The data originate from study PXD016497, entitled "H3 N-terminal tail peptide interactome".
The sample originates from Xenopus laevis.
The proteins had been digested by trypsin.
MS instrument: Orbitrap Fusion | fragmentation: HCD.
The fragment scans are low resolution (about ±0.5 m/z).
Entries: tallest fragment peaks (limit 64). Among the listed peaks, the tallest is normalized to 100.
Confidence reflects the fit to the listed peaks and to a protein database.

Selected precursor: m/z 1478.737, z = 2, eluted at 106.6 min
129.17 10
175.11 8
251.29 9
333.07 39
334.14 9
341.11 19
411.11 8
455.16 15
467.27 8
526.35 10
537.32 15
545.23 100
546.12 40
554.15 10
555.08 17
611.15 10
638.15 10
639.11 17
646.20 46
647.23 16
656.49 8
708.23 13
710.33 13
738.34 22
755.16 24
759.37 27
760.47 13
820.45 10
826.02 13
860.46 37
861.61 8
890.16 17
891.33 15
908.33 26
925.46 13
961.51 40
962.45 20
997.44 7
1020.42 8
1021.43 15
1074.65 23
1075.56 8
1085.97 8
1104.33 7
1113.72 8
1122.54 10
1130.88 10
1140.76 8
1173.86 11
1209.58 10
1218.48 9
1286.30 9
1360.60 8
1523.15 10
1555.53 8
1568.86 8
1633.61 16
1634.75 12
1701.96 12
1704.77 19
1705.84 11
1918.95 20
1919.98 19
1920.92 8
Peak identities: 175.11 y1 | 333.07 y3 | 545.23 y5 | 646.20 y6 | 759.37 y7 | 860.46 y8 | 961.51 y9 | 1074.65 y10 | 1633.61 y15 | 1704.77 y16 | 1918.95 y18 | 755.16 b7 | 925.46 b9 | 411.11 b4-NH3 | 638.15 b6-H2O | 639.11 b6-NH3 | 738.34 b7-NH3 | 908.33 b9-NH3 | 1020.42 b10-H2O | 1021.43 b10-NH3 | 1122.54 b11-NH3 | 546.12 y5+i | 647.23 y6+i | 760.47 y7+i | 861.61 y8+i | 962.45 y9+i | 1075.56 y10+i | 1634.75 y15+i | 1705.84 y16+i | 1919.98 y18+i
First choice: SNPENNVGLITLANNCEVLTTLTPDTGR (99%)
Theoretical neutral mass: 2955.4608 Da
Share of listed intensity explained: 65%
Backbone bonds with an ion: 13 of 27
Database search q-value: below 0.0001
Measured neutral mass: 2955.459 Da
Residues the ladder does not order: S1-V7, G8-L9, T11-L12, N14-V18, P24-D25, T26-G27